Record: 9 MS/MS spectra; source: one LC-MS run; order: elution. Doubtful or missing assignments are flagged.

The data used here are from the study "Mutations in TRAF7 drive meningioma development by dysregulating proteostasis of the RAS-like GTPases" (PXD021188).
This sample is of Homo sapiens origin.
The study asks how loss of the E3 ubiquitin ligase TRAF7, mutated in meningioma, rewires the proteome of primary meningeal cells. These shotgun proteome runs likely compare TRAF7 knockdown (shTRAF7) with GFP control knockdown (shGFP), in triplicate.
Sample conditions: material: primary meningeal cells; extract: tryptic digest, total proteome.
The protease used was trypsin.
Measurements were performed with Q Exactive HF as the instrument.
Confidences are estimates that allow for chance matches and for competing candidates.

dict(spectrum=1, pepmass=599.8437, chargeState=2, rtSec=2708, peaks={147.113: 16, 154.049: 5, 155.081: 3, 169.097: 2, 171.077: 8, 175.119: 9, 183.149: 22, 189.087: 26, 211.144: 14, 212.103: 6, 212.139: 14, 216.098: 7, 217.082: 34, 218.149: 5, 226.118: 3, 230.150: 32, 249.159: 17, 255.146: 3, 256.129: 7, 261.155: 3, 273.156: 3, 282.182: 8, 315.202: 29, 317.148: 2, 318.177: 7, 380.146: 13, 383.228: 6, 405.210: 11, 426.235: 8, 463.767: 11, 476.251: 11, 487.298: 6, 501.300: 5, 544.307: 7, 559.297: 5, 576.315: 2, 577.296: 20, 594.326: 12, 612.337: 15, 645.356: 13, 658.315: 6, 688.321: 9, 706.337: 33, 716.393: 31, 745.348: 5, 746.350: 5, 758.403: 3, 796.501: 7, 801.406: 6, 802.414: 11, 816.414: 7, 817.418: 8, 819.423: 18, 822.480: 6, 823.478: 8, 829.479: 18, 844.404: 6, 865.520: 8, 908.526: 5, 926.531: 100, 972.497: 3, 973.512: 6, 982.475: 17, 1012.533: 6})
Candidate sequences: {"LQQIAAALENK": "70%", "another sequence or form": "30%"}
Fragment assignments: y1 = 147.113 | y2 = 261.155 | y6 = 645.356 | y7 = 716.393 | y8 = 829.479

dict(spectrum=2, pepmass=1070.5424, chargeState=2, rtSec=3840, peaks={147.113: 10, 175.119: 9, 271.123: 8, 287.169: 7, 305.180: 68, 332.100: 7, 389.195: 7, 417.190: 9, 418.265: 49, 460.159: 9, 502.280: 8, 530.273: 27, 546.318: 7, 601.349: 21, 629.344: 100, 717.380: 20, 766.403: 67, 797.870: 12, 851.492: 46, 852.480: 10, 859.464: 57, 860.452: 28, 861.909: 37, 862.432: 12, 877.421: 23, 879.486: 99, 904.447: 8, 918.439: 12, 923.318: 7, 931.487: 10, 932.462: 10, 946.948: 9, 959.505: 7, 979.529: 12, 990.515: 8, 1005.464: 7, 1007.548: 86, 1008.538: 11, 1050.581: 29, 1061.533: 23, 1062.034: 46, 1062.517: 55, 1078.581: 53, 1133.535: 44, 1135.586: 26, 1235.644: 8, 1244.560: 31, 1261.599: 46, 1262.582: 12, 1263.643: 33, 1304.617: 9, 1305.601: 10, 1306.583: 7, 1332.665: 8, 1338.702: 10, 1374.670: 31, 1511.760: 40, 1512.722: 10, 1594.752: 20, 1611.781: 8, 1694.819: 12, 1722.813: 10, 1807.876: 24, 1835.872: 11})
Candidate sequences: {"MREIVHIQAGQC[+57.0215]GNQIGTK": "99%"}
PTMs: carbamidomethylation on C12
Theoretical neutral mass: 2139.0677 Da
Fragment assignments: y1 = 147.113 | b2-NH3 = 271.123 | y3-H2O = 287.169 | y3 = 305.180 | internal-C[+57.0215]GN = 332.100 | a3 = 389.195 | b3 = 417.190 | y4 = 418.265 | internal-QC[+57.0215]GN = 460.159 | a4 = 502.280 | b4 = 530.273 | y5 = 546.318 | a5 = 601.349 | b5 = 629.344 | y7 = 717.380 | b6 = 766.403 | b14++ = 797.870 | a7 = 851.492 | b15++ = 861.909 | y16++ = 862.432 | y8 = 877.421 | b7 = 879.486 | b16++ = 918.439 | b17++ = 946.948 | b8-NH3 = 990.515 | y9 = 1005.464 | b8 = 1007.548 | a9 = 1050.581 | p-H2O++ = 1061.533 | p-NH3++ = 1062.034 | y10 = 1062.517 | b9 = 1078.581 | y11 = 1133.535 | b10 = 1135.586 | y12-NH3 = 1244.560 | y12 = 1261.599 | b11 = 1263.643 | y13 = 1374.670 | y14 = 1511.760 | b14 = 1594.752 | a15 = 1694.819 | b15 = 1722.813 | b16 = 1835.872

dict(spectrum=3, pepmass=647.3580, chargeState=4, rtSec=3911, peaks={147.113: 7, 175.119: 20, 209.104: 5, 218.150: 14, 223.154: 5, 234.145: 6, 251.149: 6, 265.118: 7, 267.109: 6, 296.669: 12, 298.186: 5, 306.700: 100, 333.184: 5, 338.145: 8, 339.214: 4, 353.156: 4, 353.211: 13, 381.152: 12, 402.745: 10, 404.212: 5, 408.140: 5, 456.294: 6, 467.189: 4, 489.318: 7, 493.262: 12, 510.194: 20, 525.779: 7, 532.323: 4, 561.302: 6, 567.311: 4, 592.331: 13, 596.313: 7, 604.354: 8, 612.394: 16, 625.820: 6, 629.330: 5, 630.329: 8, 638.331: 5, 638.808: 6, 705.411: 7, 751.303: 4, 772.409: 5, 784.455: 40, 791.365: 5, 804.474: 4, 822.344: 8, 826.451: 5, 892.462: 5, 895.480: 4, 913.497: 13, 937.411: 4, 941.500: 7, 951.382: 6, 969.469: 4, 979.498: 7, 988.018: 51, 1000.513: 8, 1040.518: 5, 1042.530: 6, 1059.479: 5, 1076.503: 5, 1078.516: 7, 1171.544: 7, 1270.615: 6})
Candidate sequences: {"QRAHVIVMAATNRPNSIDPALRR": "90%"}
PTMs: none
Theoretical neutral mass: 2585.4085 Da
Fragment assignments: y1 = 175.119 | internal-AH = 209.104 | b5++ = 296.669 | y5-NH3++ = 298.186 | y5++ = 306.700 | b6++ = 353.211 | b7++ = 402.745 | b4 = 493.262 | y10-NH3++ = 561.302 | b5 = 592.331 | y5 = 612.394 | b12-NH3++ = 638.331 | b6 = 705.411 | y15++ = 826.451 | y17++ = 941.500 | b18-NH3++ = 979.498 | b18++ = 988.018

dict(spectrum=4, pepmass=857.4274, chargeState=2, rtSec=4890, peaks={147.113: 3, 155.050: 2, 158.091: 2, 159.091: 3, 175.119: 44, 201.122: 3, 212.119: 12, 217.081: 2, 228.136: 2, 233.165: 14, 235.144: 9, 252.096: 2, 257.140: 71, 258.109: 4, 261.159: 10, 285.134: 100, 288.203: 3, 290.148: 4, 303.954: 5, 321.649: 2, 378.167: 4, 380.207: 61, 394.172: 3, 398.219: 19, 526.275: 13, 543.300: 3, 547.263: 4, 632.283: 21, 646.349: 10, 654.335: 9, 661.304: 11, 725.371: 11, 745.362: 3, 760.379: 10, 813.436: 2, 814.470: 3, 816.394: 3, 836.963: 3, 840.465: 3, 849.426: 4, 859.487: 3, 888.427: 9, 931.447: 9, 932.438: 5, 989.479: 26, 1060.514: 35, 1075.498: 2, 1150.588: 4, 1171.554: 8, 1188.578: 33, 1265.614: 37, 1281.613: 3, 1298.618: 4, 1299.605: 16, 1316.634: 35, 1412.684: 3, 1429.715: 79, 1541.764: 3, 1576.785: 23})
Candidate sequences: {"HFLQQATQVNAWDR": "99%"}
PTMs: none
Theoretical neutral mass: 1712.8383 Da
Fragment assignments: y1-NH3 = 158.091 | imm(W) = 159.091 | y1 = 175.119 | internal-QV = 228.136 | internal-FL-CO = 233.165 | a2 = 257.140 | internal-FL = 261.159 | b2 = 285.134 | y2 = 290.148 | b3-H2O = 380.207 | b3 = 398.219 | b4 = 526.275 | y4 = 547.263 | b5 = 654.335 | y5 = 661.304 | b6 = 725.371 | y6 = 760.379 | y7 = 888.427 | y8 = 989.479 | y9 = 1060.514 | y10-NH3 = 1171.554 | y10 = 1188.578 | y11-H2O = 1298.618 | y11-NH3 = 1299.605 | y11 = 1316.634 | y12-NH3 = 1412.684 | y12 = 1429.715 | y13 = 1576.785

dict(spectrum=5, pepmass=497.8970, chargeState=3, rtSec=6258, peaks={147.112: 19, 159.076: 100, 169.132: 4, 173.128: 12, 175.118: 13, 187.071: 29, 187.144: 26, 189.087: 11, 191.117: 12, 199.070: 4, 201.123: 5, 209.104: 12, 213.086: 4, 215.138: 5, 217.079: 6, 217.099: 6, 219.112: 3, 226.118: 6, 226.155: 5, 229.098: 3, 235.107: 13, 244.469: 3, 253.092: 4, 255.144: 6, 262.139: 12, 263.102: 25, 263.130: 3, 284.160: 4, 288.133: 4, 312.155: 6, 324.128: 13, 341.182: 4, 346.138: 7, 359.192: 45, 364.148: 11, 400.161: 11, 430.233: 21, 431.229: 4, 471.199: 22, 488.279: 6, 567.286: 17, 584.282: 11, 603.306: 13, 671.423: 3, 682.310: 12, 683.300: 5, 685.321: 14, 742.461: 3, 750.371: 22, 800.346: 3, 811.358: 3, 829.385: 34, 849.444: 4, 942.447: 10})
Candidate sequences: {"DAFDTLFDHAPDK": "99%"}
PTMs: none
Theoretical neutral mass: 1490.6678 Da
Fragment assignments: y1 = 147.112 | a2 = 159.076 | b2 = 187.071 | internal-TL-CO = 187.144 | internal-AF-CO = 191.117 | internal-HA = 209.104 | internal-PD = 213.086 | internal-TL = 215.138 | internal-AF = 219.112 | internal-FD-CO = 235.107 | internal-DH = 253.092 | y2 = 262.139 | internal-FD = 263.102 | internal-DHA = 324.128 | y3-H2O = 341.182 | internal-FDT-H2O = 346.138 | y3 = 359.192 | internal-FDT = 364.148 | internal-FDH = 400.161 | y4 = 430.233 | internal-FDHA = 471.199 | y5 = 567.286 | y6 = 682.310 | y7 = 829.385

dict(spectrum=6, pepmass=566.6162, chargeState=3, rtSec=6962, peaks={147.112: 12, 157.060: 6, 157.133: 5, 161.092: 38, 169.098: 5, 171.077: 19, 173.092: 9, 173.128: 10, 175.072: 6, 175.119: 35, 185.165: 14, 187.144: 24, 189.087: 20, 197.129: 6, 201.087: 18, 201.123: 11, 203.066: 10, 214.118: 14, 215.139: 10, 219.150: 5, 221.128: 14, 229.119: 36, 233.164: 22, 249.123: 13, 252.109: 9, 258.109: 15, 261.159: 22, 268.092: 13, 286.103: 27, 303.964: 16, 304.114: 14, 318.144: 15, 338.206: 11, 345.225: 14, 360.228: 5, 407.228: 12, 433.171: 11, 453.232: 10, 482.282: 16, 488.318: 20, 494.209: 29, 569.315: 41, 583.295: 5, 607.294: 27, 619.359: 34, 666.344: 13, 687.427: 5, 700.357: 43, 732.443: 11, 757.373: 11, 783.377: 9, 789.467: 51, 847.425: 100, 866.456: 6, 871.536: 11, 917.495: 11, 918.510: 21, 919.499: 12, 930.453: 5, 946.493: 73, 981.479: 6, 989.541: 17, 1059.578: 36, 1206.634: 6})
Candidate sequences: {"TSDSTFLVFMSHGIR": "99%"}
PTMs: none
Theoretical neutral mass: 1696.8243 Da
Fragment assignments: a2 = 161.092 | b2-H2O = 171.077 | internal-SD-CO = 175.072 | y1 = 175.119 | b2 = 189.087 | internal-SD = 203.066 | internal-TF-CO = 221.128 | internal-FL-CO = 233.164 | internal-TF = 249.123 | internal-FL = 261.159 | b3-H2O = 286.103 | b3 = 304.114 | y3 = 345.225 | internal-FLV = 360.228 | y4 = 482.282 | y5 = 569.315 | y6 = 700.357 | y7 = 847.425 | y8 = 946.493 | y9 = 1059.578

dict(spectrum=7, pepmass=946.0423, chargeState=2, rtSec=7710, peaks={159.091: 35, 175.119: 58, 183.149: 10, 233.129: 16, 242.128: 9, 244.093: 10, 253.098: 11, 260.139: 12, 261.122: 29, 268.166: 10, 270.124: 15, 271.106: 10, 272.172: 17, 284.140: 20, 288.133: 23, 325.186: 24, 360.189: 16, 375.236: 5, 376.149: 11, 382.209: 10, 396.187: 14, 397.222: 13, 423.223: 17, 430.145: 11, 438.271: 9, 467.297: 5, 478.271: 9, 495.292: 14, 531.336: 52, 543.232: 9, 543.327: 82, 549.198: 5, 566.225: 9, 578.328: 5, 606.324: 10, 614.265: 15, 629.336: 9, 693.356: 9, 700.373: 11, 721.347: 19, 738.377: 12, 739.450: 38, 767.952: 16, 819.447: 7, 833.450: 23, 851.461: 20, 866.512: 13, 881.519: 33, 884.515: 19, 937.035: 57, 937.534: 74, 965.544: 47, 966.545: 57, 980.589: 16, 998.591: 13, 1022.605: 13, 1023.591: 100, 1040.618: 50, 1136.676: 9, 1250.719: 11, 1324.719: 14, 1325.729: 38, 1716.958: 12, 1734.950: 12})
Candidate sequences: {"EGGLGPLNIPLLADVTRR": "90%"}
PTMs: none
Theoretical neutral mass: 1890.0687 Da
Fragment assignments: y1 = 175.119 | b3 = 244.093 | internal-LGP = 268.166 | internal-PLN = 325.186 | internal-GPLN = 382.209 | b5-H2O = 396.187 | internal-PLNI = 438.271 | y4 = 531.336 | b7-H2O = 606.324 | y5-NH3 = 629.336 | y6-NH3 = 700.373 | b8-NH3 = 721.347 | b8 = 738.377 | y13++ = 739.450 | y14++ = 767.952 | b9-H2O = 833.450 | b9 = 851.461 | y17++ = 881.519 | p-H2O++ = 937.035 | p-NH3++ = 937.534 | y9-H2O = 1022.605 | y9-NH3 = 1023.591 | y9 = 1040.618 | y10-NH3 = 1136.676 | y11-NH3 = 1250.719 | b17 = 1716.958

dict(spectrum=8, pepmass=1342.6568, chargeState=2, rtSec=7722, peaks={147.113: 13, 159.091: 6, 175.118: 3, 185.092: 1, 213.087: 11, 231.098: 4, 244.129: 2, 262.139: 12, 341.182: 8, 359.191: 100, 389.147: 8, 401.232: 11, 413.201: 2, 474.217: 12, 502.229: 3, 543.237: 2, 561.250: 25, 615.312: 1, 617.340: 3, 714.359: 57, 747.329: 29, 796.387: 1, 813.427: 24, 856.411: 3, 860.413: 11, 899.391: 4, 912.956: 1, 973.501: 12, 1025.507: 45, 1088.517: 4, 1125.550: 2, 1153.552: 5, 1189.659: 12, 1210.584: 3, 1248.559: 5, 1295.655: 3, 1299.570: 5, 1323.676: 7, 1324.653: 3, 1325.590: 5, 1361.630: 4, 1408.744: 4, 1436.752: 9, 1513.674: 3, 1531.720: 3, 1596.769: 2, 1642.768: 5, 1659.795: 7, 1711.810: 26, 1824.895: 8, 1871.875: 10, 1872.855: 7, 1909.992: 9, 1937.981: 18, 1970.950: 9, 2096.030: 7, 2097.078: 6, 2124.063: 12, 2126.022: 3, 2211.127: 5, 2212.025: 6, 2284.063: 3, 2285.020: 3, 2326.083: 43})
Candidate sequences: {"IMRPTDVPDQGLLC[+57.0215]DLLWSDPDK": "99%"}
PTMs: carbamidomethylation on C14
Theoretical neutral mass: 2683.2986 Da
Fragment assignments: y1 = 147.113 | imm(W) = 159.091 | internal-PD-CO = 185.092 | internal-PD = 213.087 | y2-H2O = 244.129 | y2 = 262.139 | y3-H2O = 341.182 | y3 = 359.191 | internal-LC[+57.0215]D = 389.147 | b3 = 401.232 | internal-PTDV = 413.201 | y4 = 474.217 | internal-LLC[+57.0215]D = 502.229 | y5-H2O = 543.237 | y5 = 561.250 | b6 = 714.359 | y6 = 747.329 | b7 = 813.427 | b15++ = 856.411 | y7 = 860.413 | b16++ = 912.956 | y8 = 973.501 | b9 = 1025.507 | y9 = 1088.517 | b10 = 1153.552 | b11 = 1210.584 | y10 = 1248.559 | b12 = 1323.676 | y11 = 1361.630 | b13 = 1436.752 | b14 = 1596.769 | y14-NH3 = 1642.768 | y14 = 1659.795 | b15 = 1711.810 | b16 = 1824.895 | y16 = 1871.875 | a17 = 1909.992 | b17 = 1937.981 | y17 = 1970.950 | b18 = 2124.063 | y20 = 2284.063

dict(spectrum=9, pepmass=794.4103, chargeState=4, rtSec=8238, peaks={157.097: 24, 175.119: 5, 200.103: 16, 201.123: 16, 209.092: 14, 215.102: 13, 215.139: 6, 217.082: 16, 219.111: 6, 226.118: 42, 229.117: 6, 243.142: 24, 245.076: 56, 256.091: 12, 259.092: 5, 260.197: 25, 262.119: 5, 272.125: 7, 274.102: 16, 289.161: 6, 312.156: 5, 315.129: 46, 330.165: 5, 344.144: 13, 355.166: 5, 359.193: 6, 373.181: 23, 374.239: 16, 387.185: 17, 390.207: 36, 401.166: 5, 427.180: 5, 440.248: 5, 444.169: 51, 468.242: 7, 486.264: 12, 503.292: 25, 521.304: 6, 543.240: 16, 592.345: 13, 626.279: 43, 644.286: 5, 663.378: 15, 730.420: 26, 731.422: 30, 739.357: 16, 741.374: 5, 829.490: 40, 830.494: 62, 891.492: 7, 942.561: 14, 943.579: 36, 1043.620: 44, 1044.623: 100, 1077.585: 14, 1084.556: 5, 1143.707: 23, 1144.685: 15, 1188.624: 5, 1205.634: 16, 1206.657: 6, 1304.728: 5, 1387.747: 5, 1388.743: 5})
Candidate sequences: {"VGTDLLEEEITKFEEHVQSVDIAAFNKI": "90%"}
PTMs: none
Theoretical neutral mass: 3173.6132 Da
Fragment assignments: b2 = 157.097 | y2 = 260.197 | b4-H2O = 355.166 | y3 = 374.239 | b5-H2O = 468.242 | b5 = 486.264 | y4 = 521.304 | y5 = 592.345 | y6 = 663.378 | y8 = 891.492 | y10 = 1077.585 | y11-NH3 = 1188.624 | y11 = 1205.634 | y12 = 1304.728